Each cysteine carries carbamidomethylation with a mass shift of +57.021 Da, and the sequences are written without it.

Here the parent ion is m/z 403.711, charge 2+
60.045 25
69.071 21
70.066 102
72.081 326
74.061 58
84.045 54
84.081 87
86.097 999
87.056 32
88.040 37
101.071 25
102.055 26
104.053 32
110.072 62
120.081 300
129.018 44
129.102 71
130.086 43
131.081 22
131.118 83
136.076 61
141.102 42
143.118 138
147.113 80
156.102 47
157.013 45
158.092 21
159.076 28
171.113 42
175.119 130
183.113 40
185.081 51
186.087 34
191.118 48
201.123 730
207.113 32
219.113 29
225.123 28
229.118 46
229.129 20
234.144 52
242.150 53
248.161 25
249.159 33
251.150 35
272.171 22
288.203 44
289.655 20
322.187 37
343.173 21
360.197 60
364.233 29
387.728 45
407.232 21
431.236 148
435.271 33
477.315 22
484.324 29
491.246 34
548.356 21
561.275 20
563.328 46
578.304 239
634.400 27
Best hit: DIFANAR
Confidence in the match: confident
Modified residues: none
Formula: C35H55N11O11
Backbone bonds with an ion: 4 of 6
Source protein: Twinfilin-1 (twf1a, A0A8C4GWN9)
Protein positions: 15-21
Organism: Dicentrarchus labrax
Order taken from the database: D1-I2, N5-A6
Fragment matches: 86.097 immonium L/I; 87.056 immonium N; 88.040 a1; 120.081 immonium F; 158.092 y1-NH3; 175.119 y1; 186.087 int(AN); 191.118 int(FA-CO); 201.123 a2; 219.113 int(FA); 229.118 b2; 229.129 y2-NH3; 289.655 y5++; 343.173 y3-NH3; 360.197 y3; 431.236 y4; 578.304 y5

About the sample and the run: Species of origin: Dicentrarchus labrax. Experimental condition: material: liver; time: 85 days of feeding. The peptides result from digestion with trypsin. Instrument = Q Exactive.